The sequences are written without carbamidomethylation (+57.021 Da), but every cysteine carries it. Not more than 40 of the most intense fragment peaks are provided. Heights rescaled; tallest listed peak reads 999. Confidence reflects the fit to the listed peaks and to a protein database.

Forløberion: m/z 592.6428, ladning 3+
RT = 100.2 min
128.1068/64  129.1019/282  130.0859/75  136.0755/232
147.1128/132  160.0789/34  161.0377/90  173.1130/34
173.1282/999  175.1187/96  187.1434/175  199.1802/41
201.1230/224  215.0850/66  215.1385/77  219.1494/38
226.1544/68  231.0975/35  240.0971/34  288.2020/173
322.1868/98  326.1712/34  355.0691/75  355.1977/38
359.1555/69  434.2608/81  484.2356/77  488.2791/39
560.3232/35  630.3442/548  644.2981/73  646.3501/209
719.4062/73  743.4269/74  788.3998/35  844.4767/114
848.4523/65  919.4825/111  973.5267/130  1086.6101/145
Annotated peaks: a2 (173.13) | y5 (630.34) | y1-H2O (129.10) | b2 (201.12) | int(TI-CO) (187.14) | y9 (1086.61) | y1 (147.11) | y8 (973.53) | y7 (844.48) | int(TI) (215.14) | y1-NH3 (130.09) | y6 (743.43) | int(TEQ) (359.16) | int(PK) (226.15) | int(PKE) (355.20) | y13^2 (788.40) | int(TE) (231.10)
Candidates:
  SIMTEQLETIPKEEK (prob. 0.99)
PTMs: none; Molecular formula: C76H130N18O28S; Calculated mass: 1774.9023 Da; Error: +2.4 ppm; Share of listed intensity explained: 63%; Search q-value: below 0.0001; Measured neutral mass: 1774.907 Da; Stretches of unproven order: S1-I2, M3-Q6, P11-E14

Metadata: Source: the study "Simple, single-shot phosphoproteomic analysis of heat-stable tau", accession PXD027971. The study's record names Macaca mulatta and Rattus norvegicus. Recorded for this sample: material: dorsolateral prefrontal cortex; time: 15.5 years of age; age group: young; extract: heat-stable fraction, total lysate (unenriched). Proteins were digested with trypsin. Data were collected on Q Exactive.